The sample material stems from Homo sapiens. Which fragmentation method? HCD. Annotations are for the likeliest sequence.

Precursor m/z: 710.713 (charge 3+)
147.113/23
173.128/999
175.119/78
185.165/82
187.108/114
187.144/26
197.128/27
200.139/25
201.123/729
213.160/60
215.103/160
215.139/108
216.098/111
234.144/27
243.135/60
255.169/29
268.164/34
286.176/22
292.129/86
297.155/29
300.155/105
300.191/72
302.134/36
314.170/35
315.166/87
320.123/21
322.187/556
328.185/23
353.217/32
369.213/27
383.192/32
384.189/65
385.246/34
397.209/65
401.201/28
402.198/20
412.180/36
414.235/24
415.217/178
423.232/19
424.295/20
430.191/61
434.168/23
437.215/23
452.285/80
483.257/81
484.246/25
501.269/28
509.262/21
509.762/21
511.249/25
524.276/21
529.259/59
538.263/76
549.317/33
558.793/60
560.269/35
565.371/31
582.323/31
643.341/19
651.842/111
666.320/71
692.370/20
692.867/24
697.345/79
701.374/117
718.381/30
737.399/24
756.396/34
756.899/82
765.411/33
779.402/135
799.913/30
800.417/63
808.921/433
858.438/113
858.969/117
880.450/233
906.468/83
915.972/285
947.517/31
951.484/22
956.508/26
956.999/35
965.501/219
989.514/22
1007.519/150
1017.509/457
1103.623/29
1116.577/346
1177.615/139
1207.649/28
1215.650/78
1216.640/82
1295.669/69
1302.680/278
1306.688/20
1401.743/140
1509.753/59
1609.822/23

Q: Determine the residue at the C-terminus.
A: Arginine, written R.

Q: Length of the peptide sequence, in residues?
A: 19 residues.

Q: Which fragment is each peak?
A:
mz,ion
175.119,y1
322.187,y2
437.215,y3
538.263,y4
666.320,y5
779.402,y6
880.450,y7
1017.509,y8
509.262,y8^2
1116.577,y9
558.793,y9^2
1215.650,y10
1302.680,y11
651.842,y11^2
1401.743,y12
701.374,y12^2
765.411,y13^2
808.921,y14^2
915.972,y16^2
965.501,y17^2
201.123,b2
300.191,b3
415.217,b4
692.370,y12-H2O^2
692.867,y12-NH3^2
756.396,y13-H2O^2
756.899,y13-NH3^2
799.913,y14-H2O^2
800.417,y14-NH3^2
956.508,y17-H2O^2
956.999,y17-NH3^2
397.209,b4-H2O
173.128,a2
185.165,int. LV-CO
187.108,int. VS
187.144,int. TL-CO
197.128,int. TL-H2O
213.160,int. LV
215.103,int. VD
215.139,int. TL
216.098,int. SQ
268.164,int. VSV-H2O
286.176,int. VSV
297.155,int. VSQ-H2O
302.134,int. DVS
314.170,int. VDV
315.166,int. VSQ
328.185,int. LVD
385.246,int. VSVV
401.201,int. VDVS
402.198,int. SQVS
414.235,int. VSQV
423.232,int. SVVH
430.191,int. DVSQ
509.762,y8^2 iso1

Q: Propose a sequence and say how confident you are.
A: SLVDVSQVSVVHTLQTDFR - firm, 99%

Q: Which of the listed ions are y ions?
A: y1, y2, y3, y4, y5, y6, y7, y8, y9, y10, y11, y12, y13, y14, y16 and y17.